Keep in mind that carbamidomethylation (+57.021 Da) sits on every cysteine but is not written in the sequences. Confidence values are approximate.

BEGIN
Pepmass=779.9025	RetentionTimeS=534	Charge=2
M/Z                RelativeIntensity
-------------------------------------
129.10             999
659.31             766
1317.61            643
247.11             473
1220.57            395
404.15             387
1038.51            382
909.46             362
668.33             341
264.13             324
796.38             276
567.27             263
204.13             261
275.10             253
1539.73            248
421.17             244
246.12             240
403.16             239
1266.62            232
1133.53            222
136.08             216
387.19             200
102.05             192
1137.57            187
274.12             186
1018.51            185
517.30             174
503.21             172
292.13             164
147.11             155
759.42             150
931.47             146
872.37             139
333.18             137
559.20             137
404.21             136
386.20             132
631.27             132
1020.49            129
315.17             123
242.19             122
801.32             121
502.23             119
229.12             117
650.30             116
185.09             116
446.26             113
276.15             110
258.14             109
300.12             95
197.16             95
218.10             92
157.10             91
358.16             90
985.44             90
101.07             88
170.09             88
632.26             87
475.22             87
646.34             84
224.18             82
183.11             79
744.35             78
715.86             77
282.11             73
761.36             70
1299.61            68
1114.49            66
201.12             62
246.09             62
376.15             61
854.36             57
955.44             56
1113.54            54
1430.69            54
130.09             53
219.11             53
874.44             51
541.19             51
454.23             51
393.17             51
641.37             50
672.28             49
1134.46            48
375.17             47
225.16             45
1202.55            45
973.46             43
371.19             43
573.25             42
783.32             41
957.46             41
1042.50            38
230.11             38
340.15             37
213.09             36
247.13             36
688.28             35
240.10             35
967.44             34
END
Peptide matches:
1) KLPSDSGDLEALEGK 0.99
Elemental formula: C66H111N17O26; Bonds covered: 13 of 14; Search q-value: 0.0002; Measured neutral mass: 1557.790 Da; Residues the ladder does not order: G7-D8
Identified fragments: 147.11 [y1], 204.13 [y2], 333.18 [y3], 446.26 [y4], 517.30 [y5], 646.34 [y6], 759.42 [y7], 931.47 [y9], 1018.51 [y10], 1133.53 [y11], 567.27 [y11++], 1220.57 [y12], 1317.61 [y13], 659.31 [y13++], 1430.69 [y14], 715.86 [y14++], 242.19 [b2], 1042.50 [b10], 1113.54 [b11], 129.10 [y1-H2O], 130.09 [y1-NH3], 315.17 [y3-H2O], 1202.55 [y12-H2O], 1299.61 [y13-H2O], 650.30 [y13-H2O++], 224.18 [b2-H2O], 225.16 [b2-NH3], 668.33 [b7-NH3], 282.11 [int. PSD-H2O], 300.12 [int. PSD], 340.15 [int. DLE-H2O], 358.16 [int. DLE], 371.19 [int. ALEG], 559.20 [int. PSDSGD], 102.05 [E immonium]

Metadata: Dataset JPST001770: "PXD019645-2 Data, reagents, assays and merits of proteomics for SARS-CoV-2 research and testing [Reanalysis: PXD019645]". Digestion was done with trypsin. Spectra were acquired on Orbitrap Fusion Lumos.